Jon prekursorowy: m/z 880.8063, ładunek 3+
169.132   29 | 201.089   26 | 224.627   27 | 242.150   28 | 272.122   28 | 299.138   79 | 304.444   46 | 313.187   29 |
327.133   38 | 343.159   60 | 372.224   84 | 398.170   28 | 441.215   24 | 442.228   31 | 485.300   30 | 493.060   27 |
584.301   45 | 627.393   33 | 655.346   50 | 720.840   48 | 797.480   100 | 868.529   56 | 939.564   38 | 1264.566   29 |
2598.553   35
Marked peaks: 242.150 int(AVA); 272.122 b3; 313.187 int(AVAA); 343.159 b4; 372.224 y4; 442.228 b5; 485.300 y5; 584.301 b7; 627.393 y7; 655.346 b8; 797.480 y9; 868.529 y10; 939.564 y11
Sequence: AAEAVAAAVGTGATTAAVM(ox)AAAGIAAIGPAK - highly likely, 90%
PTMs: oxidation on M19
Elemental formula: C113H194N32O38S
Calculated monoisotopic mass: 2639.3953 Da
Share of listed intensity explained: 58%
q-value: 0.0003
Source protein: Microtubule-associated protein 1B (MAP1B, P46821)
Organism: Homo sapiens

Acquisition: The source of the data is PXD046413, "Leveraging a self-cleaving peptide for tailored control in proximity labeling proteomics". Material from Homo sapiens was analysed. Sample conditions: material: cells; extract: streptavidin pull-down of biotinylated proteins. The proteins were cleaved with trypsin. The mass spectrometer was Q Exactive HF. Fragment peaks have been charge-reduced to 1+ wherever their charge could be determined.